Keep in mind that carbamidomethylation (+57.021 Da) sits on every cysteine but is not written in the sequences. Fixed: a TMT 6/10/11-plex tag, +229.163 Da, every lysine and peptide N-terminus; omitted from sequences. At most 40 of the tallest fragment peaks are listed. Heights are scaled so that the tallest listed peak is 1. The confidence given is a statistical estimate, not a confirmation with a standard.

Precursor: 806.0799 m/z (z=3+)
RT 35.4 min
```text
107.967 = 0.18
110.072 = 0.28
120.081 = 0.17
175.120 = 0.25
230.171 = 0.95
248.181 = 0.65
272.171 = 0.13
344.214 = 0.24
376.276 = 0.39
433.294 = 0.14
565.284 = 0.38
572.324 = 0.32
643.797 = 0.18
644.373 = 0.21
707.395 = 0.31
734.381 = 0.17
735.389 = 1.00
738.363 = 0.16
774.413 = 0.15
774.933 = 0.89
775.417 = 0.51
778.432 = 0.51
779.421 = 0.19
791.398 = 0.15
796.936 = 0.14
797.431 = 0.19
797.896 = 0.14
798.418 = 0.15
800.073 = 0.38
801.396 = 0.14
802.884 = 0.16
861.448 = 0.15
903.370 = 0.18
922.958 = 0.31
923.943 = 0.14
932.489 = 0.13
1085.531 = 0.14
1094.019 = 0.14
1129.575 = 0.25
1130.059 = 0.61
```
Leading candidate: NLDSTTVAVHGEEIYCK and a sodium ion in place of a proton (+21.982 Da), position not fixed by the fragments 40%; else anything else 60%
Measured neutral mass: 2415.218 Da
Identified fragments: 110.07 = imm H, 230.17 = cleaved tag, 344.21 = b1, 376.28 = y1, 572.32 = b3, 643.80 = y8(2+), 738.36 = b12(2+), 800.07 = prec-H2O(3+), 802.88 = b13(2+), 861.45 = b6, 922.96 = y14(2+)

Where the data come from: The sample comes from Rattus norvegicus. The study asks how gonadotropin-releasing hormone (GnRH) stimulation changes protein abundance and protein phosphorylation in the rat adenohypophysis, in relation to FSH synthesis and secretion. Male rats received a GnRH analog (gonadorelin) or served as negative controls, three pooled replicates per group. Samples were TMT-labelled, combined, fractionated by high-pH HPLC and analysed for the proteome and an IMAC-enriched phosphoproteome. The sample: material: adenohypophysis; multiplexed conditions: negative control and GnRH (gonadorelin) treated. Cleaved with trypsin. The mass spectrometer used was Q Exactive HF, with HCD as the fragmentation method.